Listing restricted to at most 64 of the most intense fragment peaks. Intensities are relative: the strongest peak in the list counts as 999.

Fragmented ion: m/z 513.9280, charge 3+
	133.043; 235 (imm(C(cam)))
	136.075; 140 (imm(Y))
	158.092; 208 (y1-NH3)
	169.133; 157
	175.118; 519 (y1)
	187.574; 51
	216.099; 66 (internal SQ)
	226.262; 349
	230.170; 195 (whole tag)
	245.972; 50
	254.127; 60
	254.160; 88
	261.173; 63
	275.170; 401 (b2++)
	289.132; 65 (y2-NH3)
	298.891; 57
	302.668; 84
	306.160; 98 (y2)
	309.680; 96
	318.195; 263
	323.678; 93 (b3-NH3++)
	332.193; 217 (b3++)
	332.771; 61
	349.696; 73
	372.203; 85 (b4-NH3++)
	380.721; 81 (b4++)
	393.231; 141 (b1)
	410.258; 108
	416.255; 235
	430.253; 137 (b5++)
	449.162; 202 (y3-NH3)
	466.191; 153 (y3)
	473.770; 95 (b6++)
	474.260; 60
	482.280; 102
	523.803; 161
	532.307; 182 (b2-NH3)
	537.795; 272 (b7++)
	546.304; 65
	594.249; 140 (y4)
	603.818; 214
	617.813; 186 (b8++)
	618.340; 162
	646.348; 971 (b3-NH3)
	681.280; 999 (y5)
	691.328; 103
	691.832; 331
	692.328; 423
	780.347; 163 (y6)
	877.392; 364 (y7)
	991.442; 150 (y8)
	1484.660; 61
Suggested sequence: (tmt)-YRNPVSQC(cam)MR
Confidence: confident
Formula: C61[13C]4H107N20[15N]O18S2
Share of listed intensity explained: 65%
Protein: TAR DNA-binding protein 43 (TARDBP, Q13148)
Taxon: Homo sapiens
Measured neutral mass: 1538.762 Da
Order taken from the database: none

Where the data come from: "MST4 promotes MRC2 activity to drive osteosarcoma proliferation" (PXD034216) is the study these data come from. Sample organism: Homo sapiens. Sample conditions: strain: SaOS-2; material: osteosarcoma cells; tmt mix: MST4 overexpression and empty vector control, three replicates each. enzyme=trypsin. Peptides were fragmented with HCD and the spectra were recorded on Orbitrap Fusion.